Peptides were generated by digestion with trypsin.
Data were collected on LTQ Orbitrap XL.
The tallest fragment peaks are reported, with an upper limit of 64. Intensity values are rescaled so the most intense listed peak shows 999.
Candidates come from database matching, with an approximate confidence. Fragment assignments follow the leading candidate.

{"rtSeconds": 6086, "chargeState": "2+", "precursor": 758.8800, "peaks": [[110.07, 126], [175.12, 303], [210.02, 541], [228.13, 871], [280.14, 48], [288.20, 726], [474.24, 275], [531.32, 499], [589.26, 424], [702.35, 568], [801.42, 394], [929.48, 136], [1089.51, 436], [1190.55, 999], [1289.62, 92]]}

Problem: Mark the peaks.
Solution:
ion	m/z
y1	175.12
b3	228.13
y4	474.24
y5	589.26
y6	702.35
y7	801.42
y8	929.48
y9	1089.51
y10	1190.55
y11	1289.62

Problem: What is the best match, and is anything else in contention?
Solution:
1. GGIVTC(cam)QVLDNGQR (prob. 0.99)

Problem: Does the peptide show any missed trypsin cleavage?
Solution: There are none.